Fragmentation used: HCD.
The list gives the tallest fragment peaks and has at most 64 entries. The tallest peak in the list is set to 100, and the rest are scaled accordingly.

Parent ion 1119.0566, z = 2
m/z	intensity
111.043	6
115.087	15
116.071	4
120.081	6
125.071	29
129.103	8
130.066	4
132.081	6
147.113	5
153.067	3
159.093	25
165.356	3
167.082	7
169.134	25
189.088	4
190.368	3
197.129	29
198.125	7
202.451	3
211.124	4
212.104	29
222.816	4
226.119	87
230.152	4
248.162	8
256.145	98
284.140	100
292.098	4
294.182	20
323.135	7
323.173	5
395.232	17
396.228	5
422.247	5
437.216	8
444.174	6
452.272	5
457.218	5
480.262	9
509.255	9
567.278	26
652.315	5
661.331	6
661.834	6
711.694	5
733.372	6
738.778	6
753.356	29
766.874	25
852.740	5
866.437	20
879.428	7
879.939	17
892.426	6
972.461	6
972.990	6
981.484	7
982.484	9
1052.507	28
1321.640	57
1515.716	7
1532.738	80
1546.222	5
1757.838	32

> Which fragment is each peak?
y1 +K (147.113), y2 +T (248.162), y3 +F (395.232), y5 +GD (567.278), y6 +W (753.356), y7 +I (866.437), y8 +D (981.484), y9 +A (1052.507), y12 +PAT (1321.640), y12^2+ (661.331), y14 +PN (1532.738), y14^2+ (766.874), y16 +PQ (1757.838), y16^2+ (879.428), y17^2+ +W (972.461), b2 +PV (197.129), b3 +P (294.182), b4 +W (480.262), y1-H2O (129.103), y2-H2O (230.152), y12-H2O^2+ (652.315), y14-NH3 (1515.716), a2 (169.134), int(PQ-CO) (198.125), int(PN) (212.104), int(PQ) (226.119), int(PW-CO) (256.145), int(PW) (284.140), int(PQP) (323.173), int(PQPN) (437.216), int(PWPQ) (509.255), imm F (120.081), imm W (159.093), y12^2+ M+1 (661.834)

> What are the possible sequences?
PVPWPQPNPATADIWGDFTK
ID confidence: almost certain